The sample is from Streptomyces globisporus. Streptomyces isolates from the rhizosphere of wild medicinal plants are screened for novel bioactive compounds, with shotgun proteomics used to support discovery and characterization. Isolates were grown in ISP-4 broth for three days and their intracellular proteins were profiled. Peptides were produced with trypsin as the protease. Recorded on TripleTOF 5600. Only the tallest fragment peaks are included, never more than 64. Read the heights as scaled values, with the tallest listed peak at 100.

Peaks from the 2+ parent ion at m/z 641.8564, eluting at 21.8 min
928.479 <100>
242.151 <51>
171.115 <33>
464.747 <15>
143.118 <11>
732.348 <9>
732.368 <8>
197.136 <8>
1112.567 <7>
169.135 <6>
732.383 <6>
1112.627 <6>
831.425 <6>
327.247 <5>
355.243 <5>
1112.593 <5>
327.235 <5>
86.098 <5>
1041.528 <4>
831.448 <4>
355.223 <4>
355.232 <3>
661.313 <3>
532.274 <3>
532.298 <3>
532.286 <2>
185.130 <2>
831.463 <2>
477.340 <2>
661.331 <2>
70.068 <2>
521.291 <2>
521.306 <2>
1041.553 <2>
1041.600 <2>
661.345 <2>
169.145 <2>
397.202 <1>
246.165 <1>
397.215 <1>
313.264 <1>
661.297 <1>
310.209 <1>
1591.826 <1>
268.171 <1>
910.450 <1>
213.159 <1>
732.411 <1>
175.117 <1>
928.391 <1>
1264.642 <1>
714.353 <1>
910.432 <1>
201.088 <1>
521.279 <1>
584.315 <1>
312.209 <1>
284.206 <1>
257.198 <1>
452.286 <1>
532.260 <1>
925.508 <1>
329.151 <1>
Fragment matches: 175.117 is y1; 532.286 is y5; 661.331 is y6; 732.368 is y7; 831.425 is y8; 928.479 is y9; 464.747 is y9(2+); 1041.553 is y10; 521.291 is y10(2+); 1112.593 is y11; 171.115 is b2; 242.151 is b3; 355.232 is b4; 452.286 is b5; 714.353 is y7-H2O; 143.118 is a2; 185.130 is int. AL; 201.088 is int. AE; 70.068 is imm. P; 86.098 is imm. L/I
Sequences that fit:
1. AVALPVAEQASAR - firm
Mods: none
Formula: C55H95N17O18
Monoisotopic mass: 1281.7041 Da
Intensity explained: 69%
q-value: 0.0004